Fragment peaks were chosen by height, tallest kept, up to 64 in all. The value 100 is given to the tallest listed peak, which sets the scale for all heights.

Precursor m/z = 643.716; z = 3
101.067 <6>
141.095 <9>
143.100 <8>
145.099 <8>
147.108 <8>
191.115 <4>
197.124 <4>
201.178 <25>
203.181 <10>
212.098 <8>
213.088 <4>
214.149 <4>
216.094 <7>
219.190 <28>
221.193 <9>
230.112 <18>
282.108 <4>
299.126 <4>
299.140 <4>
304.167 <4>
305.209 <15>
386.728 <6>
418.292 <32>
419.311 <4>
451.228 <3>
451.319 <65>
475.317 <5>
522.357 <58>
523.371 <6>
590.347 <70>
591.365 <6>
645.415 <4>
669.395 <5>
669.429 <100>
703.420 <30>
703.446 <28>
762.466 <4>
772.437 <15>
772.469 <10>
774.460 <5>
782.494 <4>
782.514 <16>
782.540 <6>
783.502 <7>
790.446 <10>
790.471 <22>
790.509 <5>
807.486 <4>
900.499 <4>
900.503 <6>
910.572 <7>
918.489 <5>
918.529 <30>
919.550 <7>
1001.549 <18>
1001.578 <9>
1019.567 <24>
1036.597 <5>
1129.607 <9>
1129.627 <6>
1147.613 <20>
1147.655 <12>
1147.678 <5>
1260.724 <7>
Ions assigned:
451.319	y1 +K[iTRAQ8plex]
522.357	y2 +A
669.429	y3 +F
782.514	y4 +I
910.572	y5 +Q
418.292	b1 +[iTRAQ8plex]-L
475.317	b2 +G
590.347	b3 +D
703.420	b4 +L
790.471	b5 +S
918.529	b6 +Q
1019.567	b7 +T
1147.613	b8 +Q
1260.724	b9 +I
772.437	b5-H2O
900.503	b6-H2O
1001.549	b7-H2O
1129.607	b8-H2O
762.466	a5
Call: [iTRAQ8plex]-LGDLSQTQIFAK[iTRAQ8plex]
Certainty: 0.99
Modified residues: an iTRAQ 8-plex tag on the N-terminus and an iTRAQ 8-plex tag on K12 | Molecular formula: C73[13C]14H145N21[15N]2O25 | Bonds covered: 11 of 11 | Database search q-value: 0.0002

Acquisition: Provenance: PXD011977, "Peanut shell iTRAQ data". The sample is from Arachis hypogaea. Recorded for this sample: run type: fraction series; material: shell; extract: high-pH reversed-phase peptide fraction; itraq channels: mixed treatment conditions. Proteolysis was carried out with trypsin. Acquisition was done on TripleTOF 5600.